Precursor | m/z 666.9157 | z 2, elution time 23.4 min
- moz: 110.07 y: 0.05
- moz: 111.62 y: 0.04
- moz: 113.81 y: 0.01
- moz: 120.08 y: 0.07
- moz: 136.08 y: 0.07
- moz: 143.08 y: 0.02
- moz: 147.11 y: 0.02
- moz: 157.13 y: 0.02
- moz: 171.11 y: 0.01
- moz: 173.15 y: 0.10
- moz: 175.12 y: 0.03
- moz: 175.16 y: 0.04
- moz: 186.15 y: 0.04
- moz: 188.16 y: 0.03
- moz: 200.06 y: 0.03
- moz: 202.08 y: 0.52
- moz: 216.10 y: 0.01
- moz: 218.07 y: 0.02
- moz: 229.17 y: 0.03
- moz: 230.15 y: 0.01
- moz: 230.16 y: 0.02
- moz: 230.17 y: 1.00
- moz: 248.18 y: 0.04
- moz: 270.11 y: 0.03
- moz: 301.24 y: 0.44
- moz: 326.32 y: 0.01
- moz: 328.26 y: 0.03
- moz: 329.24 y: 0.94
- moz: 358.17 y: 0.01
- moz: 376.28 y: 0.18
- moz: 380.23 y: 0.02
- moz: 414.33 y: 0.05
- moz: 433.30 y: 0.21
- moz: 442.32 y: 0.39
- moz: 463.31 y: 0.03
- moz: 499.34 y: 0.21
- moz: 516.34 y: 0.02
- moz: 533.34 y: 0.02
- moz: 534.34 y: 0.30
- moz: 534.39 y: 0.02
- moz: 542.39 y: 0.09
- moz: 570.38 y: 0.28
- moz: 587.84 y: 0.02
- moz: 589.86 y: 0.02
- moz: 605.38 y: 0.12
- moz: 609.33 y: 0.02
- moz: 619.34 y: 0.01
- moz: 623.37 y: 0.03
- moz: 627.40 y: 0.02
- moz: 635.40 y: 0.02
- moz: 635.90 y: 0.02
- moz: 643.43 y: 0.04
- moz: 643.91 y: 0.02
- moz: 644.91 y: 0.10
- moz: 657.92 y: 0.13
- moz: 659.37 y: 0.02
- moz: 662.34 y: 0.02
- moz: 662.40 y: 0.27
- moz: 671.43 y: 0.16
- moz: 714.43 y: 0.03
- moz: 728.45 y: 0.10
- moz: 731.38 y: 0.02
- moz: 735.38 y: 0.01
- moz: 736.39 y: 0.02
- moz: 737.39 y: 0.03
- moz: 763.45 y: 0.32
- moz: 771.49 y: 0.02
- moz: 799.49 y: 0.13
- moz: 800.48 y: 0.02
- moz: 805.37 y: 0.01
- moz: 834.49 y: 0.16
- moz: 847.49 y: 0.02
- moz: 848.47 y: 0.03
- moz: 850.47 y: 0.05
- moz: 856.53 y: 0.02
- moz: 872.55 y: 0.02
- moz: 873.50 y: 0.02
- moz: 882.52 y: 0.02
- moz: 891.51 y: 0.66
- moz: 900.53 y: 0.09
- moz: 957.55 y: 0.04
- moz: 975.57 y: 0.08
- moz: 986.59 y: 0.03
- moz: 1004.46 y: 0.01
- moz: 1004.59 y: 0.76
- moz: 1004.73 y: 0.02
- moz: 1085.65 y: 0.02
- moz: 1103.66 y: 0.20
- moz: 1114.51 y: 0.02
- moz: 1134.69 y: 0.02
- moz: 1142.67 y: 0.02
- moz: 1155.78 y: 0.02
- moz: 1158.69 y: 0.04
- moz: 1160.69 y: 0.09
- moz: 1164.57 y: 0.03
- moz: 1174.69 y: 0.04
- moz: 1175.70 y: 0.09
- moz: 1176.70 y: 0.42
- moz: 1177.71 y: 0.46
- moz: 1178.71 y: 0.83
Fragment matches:
mz,ion
376.28,y1 +K(+229.16)
433.30,y2 +G
534.34,y3 +T
605.38,y4 +A
662.40,y5 +G
763.45,y6 +T
834.49,y7 +A
891.51,y8 +G
1004.59,y9 +I
329.24,b1 +(+229.16)-V
442.32,b2 +I
499.34,b3 +G
570.38,b4 +A
671.43,b5 +T
728.45,b6 +G
799.49,b7 +A
900.53,b8 +T
957.55,b9 +G
516.34,y3-H2O
873.50,y8-H2O
986.59,y9-H2O
882.52,b8-H2O
301.24,a1
414.33,a2
542.39,a4
643.43,a5
771.49,a7
657.92,p-H2O++
171.11,int. IG
230.17,intact tag
Leading candidate: (+229.16)-VIGATGATGK(+229.16) [secure, 99%]
Modified residues: a TMT 6/10/11-plex tag on the N-terminus and a TMT 6/10/11-plex tag on K10; Chemical formula: C53[13C]8H107N13[15N]2O17; Calculated monoisotopic mass: 1331.8178 Da; Mass error: -0.7 ppm; Share of listed intensity explained: 62%; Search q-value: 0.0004; Residues whose order the peaks leave open: none

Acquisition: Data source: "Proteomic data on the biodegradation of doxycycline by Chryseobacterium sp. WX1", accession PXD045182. Sample species: Chryseobacterium sp. P567. Sample details: strain: WX1; material: cells; time: 24 h; medium: doxycycline degradation medium. Digestion protease: trypsin. The mass spectrometer used was Orbitrap Exploris 480, with HCD as the fragmentation method.